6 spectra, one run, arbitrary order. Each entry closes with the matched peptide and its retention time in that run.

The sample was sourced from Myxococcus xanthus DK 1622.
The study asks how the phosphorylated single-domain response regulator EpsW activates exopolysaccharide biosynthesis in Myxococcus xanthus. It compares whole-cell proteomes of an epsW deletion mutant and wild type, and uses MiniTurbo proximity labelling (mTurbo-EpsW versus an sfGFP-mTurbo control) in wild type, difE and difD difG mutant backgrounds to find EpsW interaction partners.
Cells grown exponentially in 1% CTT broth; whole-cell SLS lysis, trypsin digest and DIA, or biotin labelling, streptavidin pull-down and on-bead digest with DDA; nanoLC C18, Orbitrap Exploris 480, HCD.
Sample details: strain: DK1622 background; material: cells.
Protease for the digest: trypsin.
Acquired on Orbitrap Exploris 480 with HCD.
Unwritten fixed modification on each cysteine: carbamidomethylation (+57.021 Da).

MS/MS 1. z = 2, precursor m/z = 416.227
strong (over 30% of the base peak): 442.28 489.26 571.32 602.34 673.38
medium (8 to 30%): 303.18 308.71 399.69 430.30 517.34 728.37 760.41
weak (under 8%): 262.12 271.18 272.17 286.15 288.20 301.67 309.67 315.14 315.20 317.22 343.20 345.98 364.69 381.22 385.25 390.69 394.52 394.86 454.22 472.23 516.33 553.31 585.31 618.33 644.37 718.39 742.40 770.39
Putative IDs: {"ASALWQR": "99%"}
Peak annotations: y3 = 489.26; y5 = 673.38; y4 = 602.34; y6 = 760.41; y2 = 303.18; y4²⁺ = 301.67; y2-NH3 = 286.15; y3-NH3 = 472.23; y6-H2O = 742.40; WQ internal = 315.14; a4 = 315.20; y4-NH3 = 585.31; b4 = 343.20
Recorded at 17.7 min

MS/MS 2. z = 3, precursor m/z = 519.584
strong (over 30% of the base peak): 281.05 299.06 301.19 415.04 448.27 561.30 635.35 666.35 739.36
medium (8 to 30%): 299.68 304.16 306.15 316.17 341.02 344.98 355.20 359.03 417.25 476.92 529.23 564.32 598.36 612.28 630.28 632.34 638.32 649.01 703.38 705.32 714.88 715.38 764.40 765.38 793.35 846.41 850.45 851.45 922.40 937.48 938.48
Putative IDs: {"RQDETYEAFIER": "99%"}
Peak annotations: y5 = 635.35; y4 = 564.32; b5 = 630.28; y6 = 764.40; y3 = 417.25; b6 = 793.35; b4 = 529.23; b7 = 922.40; b5-H2O = 612.28; y2 = 304.16
Likely co-fragmented peptide: VSFAAPYPGK (2+), giving y3 = 301.19; y5 = 561.30; y6 = 632.34; y7 = 703.38; y8 = 850.45; y9 = 937.48
Recorded at 21.0 min

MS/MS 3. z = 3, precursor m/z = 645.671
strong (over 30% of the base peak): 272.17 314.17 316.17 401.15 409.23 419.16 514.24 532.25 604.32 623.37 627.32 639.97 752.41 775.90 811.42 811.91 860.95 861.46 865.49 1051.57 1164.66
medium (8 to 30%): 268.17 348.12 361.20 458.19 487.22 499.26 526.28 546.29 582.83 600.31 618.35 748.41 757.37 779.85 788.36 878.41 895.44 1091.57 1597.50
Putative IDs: {"DVVAGEEALWLETLHPR": "99%"}
Peak annotations: y8 = 1051.57; y7 = 865.49; y2 = 272.17; y6 = 752.41; y13²⁺ = 775.90; y14²⁺ = 811.42; y15²⁺+i = 861.46; b3 = 314.17; y9 = 1164.66; y5 = 623.37; y3 = 409.23; y15²⁺ = 860.95; y10²⁺ = 618.35; y9²⁺ = 582.83
Recorded at 34.7 min

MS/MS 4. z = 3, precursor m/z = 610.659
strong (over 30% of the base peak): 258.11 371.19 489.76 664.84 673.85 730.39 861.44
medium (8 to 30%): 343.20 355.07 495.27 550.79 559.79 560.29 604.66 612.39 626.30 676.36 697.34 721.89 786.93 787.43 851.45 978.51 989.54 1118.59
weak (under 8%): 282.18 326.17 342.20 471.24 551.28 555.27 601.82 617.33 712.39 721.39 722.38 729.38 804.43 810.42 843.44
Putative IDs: {"GAEIIEVEKGQGGSGATVK": "99%"}
Peak annotations: y15²⁺ = 730.39; y14²⁺ = 673.85; b3 = 258.11; y10 = 861.44; b4 = 371.19; y14-H2O²⁺ = 664.84; y11²⁺ = 495.27; y16²⁺+i = 787.43; y16²⁺ = 786.93; y8 = 676.36; y12²⁺+i = 560.29; a4 = 343.20; y12²⁺ = 559.79; y11 = 989.54; y17²⁺ = 851.45; precursor-H2O³⁺ = 604.66; y12-H2O²⁺ = 550.79; y12 = 1118.59; y15-H2O²⁺+i = 721.89; y9 = 804.43; y15-H2O²⁺ = 721.39; b7 = 712.39; y12-NH3²⁺ = 551.28; y10-H2O = 843.44; IEVE internal = 471.24; IEV internal = 342.20
Recorded at 16.6 min

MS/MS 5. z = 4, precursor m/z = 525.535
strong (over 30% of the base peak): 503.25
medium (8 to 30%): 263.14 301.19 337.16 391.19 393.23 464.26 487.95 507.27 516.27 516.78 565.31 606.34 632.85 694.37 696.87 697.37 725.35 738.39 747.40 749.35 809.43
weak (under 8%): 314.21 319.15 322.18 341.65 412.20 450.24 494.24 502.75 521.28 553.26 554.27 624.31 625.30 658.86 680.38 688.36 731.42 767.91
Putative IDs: {"HAQLGVTQVRPEAFTAAFR": "99%"}
Peak annotations: y13²⁺ = 747.40; y4 = 464.26; b5 = 507.27; b13²⁺ = 694.37; y5 = 565.31; y11²⁺ = 632.85; y3 = 393.23; y12²⁺ = 696.87; b6 = 606.34; y13-H2O²⁺ = 738.39; b3 = 337.16; b15-H2O²⁺ = 809.43; precursor-NH3⁴⁺ = 521.28; b14²⁺ = 767.91; b3-H2O = 319.15; y2 = 322.18; y12-NH3²⁺ = 688.36; b12²⁺ = 658.86; b4 = 450.24
Recorded at 26.1 min

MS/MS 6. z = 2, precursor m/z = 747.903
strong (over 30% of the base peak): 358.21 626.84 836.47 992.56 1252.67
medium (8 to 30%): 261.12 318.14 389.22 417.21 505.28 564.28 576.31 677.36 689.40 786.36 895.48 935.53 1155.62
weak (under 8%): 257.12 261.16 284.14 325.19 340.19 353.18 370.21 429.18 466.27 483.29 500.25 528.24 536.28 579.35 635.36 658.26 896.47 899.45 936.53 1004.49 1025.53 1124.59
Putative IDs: {"IEPYGVFLAFPGGK": "99%"}
Peak annotations: y12²⁺ = 626.84; y8 = 836.47; y4 = 358.21; y10 = 992.56; y12 = 1252.67; PYGV internal = 417.21; PY internal = 261.12; y5 = 505.28; y11 = 1155.62; PYG internal = 318.14; y7 = 689.40; y6 = 576.31; y9 = 935.53; PYGVFL internal = 677.36; PYGVF internal = 564.28; y3 = 261.16
Recorded at 36.3 min